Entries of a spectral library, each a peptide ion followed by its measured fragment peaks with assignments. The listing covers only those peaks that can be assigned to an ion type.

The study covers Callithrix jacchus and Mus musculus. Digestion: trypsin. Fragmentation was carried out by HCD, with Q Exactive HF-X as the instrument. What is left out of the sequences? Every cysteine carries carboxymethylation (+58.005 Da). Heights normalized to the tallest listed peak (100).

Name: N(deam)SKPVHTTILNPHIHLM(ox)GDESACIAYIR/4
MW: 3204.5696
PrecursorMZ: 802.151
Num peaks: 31
235.12 10 PH internal
251.15 10 HI internal
288.20 10 y2
313.15 9 b3-H2O
334.19 8 PVH internal
383.20 9 b7++
424.71 26 b8-H2O++
433.72 13 b8++
451.27 34 y3
481.26 11 b9-H2O++
490.26 8 b9++
522.30 100 y4
546.81 7 b10++
603.83 9 b11++
635.39 52 y5
664.34 13 b6
796.40 81 y6
826.87 7 y14++
867.44 44 y7
951.94 9 y16++
954.47 44 y8
968.47 8 y17-CH4SO++
979.51 10 b9
1000.47 26 y17++
1083.51 23 y9
1092.59 9 b10
1114.04 11 y19++
1255.56 23 y11
1338.60 11 y12-CH4SO
1515.66 9 y13
1652.74 10 y14
Assignment confidence: 95%